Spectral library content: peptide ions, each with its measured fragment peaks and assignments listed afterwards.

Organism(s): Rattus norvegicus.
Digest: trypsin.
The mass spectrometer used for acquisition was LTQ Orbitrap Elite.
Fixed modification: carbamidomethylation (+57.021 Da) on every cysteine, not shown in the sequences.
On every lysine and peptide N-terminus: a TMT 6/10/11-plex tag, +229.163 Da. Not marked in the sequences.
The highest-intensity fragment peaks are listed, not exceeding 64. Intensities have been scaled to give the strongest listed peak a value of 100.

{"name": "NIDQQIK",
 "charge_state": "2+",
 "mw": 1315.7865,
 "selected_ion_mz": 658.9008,
 "peaks": {"1161.678": 25,"1159.678": 25,"1158.682": 15,"1157.688": 10,"1087.627": 6,"941.529": [6, "b6"],"860.506": [15, "y5"],"843.471": [8, "y5-NH3"],"828.439": [12, "b5"],"764.391": 6,"750.305": 5,"746.473": 6,"745.480": [13, "y4"],"700.458": 13,"650.391": [7, "precursor-NH3++"],"649.892": [7, "precursor-H2O++"],"643.361": 6,"640.394": 5,"636.358": 5,"625.842": 7,"617.418": [8, "y3"],"615.689": 5,"615.363": 14,"615.025": 10,"614.358": 5,"586.414": 17,"574.375": 5,"572.324": [24, "b3"],"554.816": 5,"544.328": [5, "a3"],"543.370": 22,"515.375": 6,"489.360": [5, "y2"],"487.310": 5,"473.330": 8,"457.297": [16, "b2"],"444.603": 35,"433.298": 5,"430.285": 33,"429.302": [8, "a2"],"429.089": 8,"414.291": 7,"402.292": 7,"386.260": 5,"382.699": 9,"376.276": [33, "y1"],"367.229": 6,"358.229": 5,"344.213": [27, "b1"],"331.217": 38,"303.223": 5,"301.208": 9,"287.192": 9,"273.213": 7,"248.181": 10,"230.170": [100, "whole tag"],"188.160": 7,"186.154": 6,"176.160": 9,"175.119": 15,"173.151": 7,"136.077": 8,"110.072": 10,"102.108": 5}}
Confidence in the match: 99%

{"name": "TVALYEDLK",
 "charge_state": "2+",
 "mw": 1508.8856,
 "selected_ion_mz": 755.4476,
 "peaks": {"1354.781": 23,"1352.773": 27,"1351.773": 22,"1350.783": 10,"1179.685": [6, "y8"],"1150.710": 4,"1134.629": [6, "b8"],"1115.649": 4,"1080.615": [10, "y7"],"1066.604": 9,"1051.637": 8,"1034.573": 5,"1021.541": [16, "b7"],"1009.584": [5, "y6"],"933.523": 5,"906.518": [5, "b6"],"904.569": 11,"896.493": [12, "y5"],"876.505": 9,"817.537": 8,"814.525": 5,"807.441": 8,"805.467": 10,"777.472": [12, "b5"],"745.951": 6,"733.433": [7, "y4"],"723.419": 11,"704.451": 19,"701.441": 16,"694.361": 20,"692.382": 21,"674.373": 4,"633.413": 17,"614.407": [14, "b4"],"605.350": 14,"604.385": [11, "y3"],"577.355": 4,"576.393": 4,"501.324": [28, "b3"],"489.360": [30, "y2"],"480.265": 5,"475.344": 7,"458.281": 20,"442.323": 7,"430.286": [30, "b2"],"402.291": [6, "a2"],"393.235": 6,"376.276": [47, "y1"],"365.238": 5,"359.213": 36,"331.218": [30, "b1"],"329.238": 10,"303.222": [9, "a1"],"301.244": 6,"287.191": 4,"248.180": 6,"230.170": [100, "whole tag"],"188.160": 6,"186.153": 5,"176.160": 8,"175.156": 4,"175.119": 11,"173.150": 7,"136.076": [5, "imm. Y"]}}
Confidence in the match: 99%

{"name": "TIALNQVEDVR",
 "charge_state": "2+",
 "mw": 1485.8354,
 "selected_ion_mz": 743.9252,
 "peaks": {"1331.727": 18,"1329.719": 19,"1328.718": 9,"1312.706": 3,"1257.680": 7,"1213.663": [14, "b9"],"1156.628": [10, "y10"],"1098.646": [4, "b8"],"1043.548": [9, "y9"],"1014.543": 3,"972.518": [5, "y8"],"900.537": 3,"870.523": [9, "b6"],"859.426": [6, "y7"],"786.432": 4,"772.406": 4,"726.471": 4,"711.913": 4,"711.420": 6,"701.367": 5,"676.427": 3,"675.424": 3,"628.423": [15, "b4"],"610.343": 9,"584.399": 6,"576.391": 7,"546.381": 4,"515.340": [29, "b3"],"487.344": [3, "a3"],"485.329": 5,"475.344": 7,"473.256": 6,"471.313": 3,"444.303": [14, "b2"],"444.264": 4,"433.300": 7,"432.759": 5,"429.088": 4,"416.308": [5, "a2"],"389.214": [6, "y3"],"376.275": 24,"358.229": 5,"344.145": [4, "int VED"],"331.218": [22, "b1"],"326.183": 5,"303.223": [8, "a1"],"301.207": 4,"287.192": 7,"274.187": [100, "y2"],"257.160": [6, "y2-NH3"],"248.181": 4,"243.109": [4, "int NQ"],"230.170": [62, "whole tag"],"213.098": 10,"188.160": 4,"186.153": 3,"176.160": 4,"175.119": [25, "y1"],"173.150": 4,"158.092": [6, "y1-NH3"],"156.077": 13,"136.076": 3,"133.043": 4,"110.071": 10}}
Confidence in the match: 99%